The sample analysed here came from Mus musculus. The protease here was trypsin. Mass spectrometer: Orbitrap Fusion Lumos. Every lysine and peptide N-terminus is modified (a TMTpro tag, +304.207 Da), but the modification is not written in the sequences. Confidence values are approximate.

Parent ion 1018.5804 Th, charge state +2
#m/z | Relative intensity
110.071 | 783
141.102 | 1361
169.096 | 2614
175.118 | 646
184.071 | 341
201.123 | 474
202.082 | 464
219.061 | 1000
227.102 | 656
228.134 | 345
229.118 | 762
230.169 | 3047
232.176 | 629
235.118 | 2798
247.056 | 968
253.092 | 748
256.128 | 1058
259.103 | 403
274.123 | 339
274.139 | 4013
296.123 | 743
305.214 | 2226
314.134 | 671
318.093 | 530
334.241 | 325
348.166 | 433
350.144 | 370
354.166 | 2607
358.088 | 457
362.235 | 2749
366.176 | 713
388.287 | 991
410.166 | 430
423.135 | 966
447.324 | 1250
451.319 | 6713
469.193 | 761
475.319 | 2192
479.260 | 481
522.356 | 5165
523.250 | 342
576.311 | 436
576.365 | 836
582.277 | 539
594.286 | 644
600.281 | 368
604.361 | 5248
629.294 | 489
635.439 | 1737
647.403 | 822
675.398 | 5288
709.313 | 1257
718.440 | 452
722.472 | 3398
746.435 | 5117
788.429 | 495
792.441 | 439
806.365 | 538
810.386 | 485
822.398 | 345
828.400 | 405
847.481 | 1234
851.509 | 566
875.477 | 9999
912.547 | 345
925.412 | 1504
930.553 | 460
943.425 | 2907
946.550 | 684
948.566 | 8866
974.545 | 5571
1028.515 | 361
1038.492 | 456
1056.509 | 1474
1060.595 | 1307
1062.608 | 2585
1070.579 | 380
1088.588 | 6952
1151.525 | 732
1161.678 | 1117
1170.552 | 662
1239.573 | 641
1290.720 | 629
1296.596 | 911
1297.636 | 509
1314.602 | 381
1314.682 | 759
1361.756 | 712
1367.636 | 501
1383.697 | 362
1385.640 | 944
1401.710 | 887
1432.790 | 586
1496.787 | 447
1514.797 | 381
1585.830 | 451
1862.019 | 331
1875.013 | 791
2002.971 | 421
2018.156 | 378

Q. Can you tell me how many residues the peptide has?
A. Residues: 14.

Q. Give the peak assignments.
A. 451.319: y1 +K | 522.356: y2 +A | 635.439: y3 +L | 722.472: y4 +S | 851.509: y5 +E | 948.566: y6 +P | 1062.608: y7 +N | 1161.678: y8 +V | 1290.720: y9 +E | 1361.756: y10 +A | 1432.790: y11 +A | 362.235: b1 +G | 475.319: b2 +L | 604.361: b3 +E | 675.398: b4 +A | 746.435: b5 +A | 875.477: b6 +E | 974.545: b7 +V | 1088.588: b8 +N | 1314.682: b10 +PE | 1401.710: b11 +S | 1514.797: b12 +L | 1585.830: b13 +A | 930.553: y6-H2O | 1070.579: b8-H2O | 1383.697: b11-H2O | 1496.787: b12-H2O | 334.241: a1 | 447.324: a2 | 576.365: a3 | 647.403: a4 | 718.440: a5 | 847.481: a6 | 946.550: a7 | 1060.595: a8 | 201.123: internal SL | 227.102: internal PE | 229.118: internal EV | 296.123: internal PES-H2O | 314.134: internal PES | 305.214: tag ion

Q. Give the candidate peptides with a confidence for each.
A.
1) GLEAAEVNPESLAK (0.99)

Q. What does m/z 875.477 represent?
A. m/z 875.477 is assigned as b6, that is, the first 6 residues (GLEAAE), charge 1+.